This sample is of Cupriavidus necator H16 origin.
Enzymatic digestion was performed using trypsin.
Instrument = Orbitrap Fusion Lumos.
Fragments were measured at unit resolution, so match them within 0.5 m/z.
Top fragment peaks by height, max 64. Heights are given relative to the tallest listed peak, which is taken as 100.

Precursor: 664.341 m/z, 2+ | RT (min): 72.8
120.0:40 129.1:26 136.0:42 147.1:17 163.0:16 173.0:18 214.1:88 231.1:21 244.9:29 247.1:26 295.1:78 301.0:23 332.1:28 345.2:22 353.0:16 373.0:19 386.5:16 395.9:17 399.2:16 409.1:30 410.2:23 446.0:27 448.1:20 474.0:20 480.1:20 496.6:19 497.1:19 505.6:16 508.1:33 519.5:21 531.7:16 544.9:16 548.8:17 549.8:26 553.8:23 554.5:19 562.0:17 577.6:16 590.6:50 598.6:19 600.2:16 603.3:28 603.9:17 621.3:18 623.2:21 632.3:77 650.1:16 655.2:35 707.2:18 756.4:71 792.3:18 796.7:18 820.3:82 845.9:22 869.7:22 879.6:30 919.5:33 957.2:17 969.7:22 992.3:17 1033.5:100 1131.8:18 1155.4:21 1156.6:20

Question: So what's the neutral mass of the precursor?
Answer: 1326.667 Da, obtained as 2 × (m/z − 1.00728).

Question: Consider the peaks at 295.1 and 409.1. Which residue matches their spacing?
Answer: The gap is 114.0, which matches asparagine (N), residue mass 114.0.

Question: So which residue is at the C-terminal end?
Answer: Lysine, written K.

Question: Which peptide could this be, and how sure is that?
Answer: FM[Oxidation]NVLM[Oxidation]LDGKK
Certainty: very strong, 99%

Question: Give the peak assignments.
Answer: 1033.5 (y9), 820.3 (y7), 295.1 (b2), 655.2 (parent-H2O^2+), 508.1 (b4), 919.5 (y8), 409.1 (b3), 332.1 (y3), 129.1 (y1-H2O), 480.1 (a4), 707.2 (y6), 621.3 (b5), 147.1 (y1)

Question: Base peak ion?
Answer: m/z 1033.5 is y9: the last 9 residues (NVLMLDGKK), charge 1+.

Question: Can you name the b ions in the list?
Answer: b2, b3, b4 and b5.

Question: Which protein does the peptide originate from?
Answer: Small ribosomal subunit protein uS7 (rpsG, Q0K610), residues 26 to 36.